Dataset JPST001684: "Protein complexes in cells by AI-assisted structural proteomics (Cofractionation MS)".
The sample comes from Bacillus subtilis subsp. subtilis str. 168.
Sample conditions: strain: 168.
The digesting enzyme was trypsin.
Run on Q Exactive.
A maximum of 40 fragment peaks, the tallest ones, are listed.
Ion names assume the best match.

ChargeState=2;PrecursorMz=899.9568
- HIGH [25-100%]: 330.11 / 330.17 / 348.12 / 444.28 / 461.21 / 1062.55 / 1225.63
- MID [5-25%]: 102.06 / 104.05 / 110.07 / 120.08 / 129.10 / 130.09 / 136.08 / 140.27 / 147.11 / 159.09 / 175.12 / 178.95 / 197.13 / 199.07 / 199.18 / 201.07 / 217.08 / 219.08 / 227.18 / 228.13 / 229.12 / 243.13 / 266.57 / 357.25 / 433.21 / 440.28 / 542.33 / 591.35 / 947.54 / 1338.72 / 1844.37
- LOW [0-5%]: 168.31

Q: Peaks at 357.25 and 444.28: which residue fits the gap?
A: Between the peaks lies a gap of 87.03, matching serine (S), for which the residue mass is 87.03.

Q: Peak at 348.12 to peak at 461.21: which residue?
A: Gap of 113.09 observed, consistent with residue mass 113.08 for leucine or isoleucine (L/I).

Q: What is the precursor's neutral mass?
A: 1797.899 Da, calculated as (m/z − 1.00728) × 2.

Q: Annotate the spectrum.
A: 1225.63 is y10; 348.12 is b3; 330.11 is b3-H2O; 461.21 is b4; 330.17 is internal-SEI; 444.28 is y4; 433.21 is a4; 357.25 is y3; 219.08 is b2; 147.11 is y1; 129.10 is y1-H2O; 217.08 is internal-SE; 201.07 is b2-H2O; 102.06 is immonium E; 1338.72 is y11; 591.35 is y5; 136.08 is immonium Y; 120.08 is immonium F; 947.54 is y8; 199.18 is internal-II-CO; 104.05 is immonium M; 243.13 is internal-EI; 227.18 is internal-II; 159.09 is immonium W; 130.09 is y1-NH3; 199.07 is internal-SE-H2O

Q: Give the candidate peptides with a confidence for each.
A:
- MSEIIYN(deam)GLWFSPLK - secure, 99%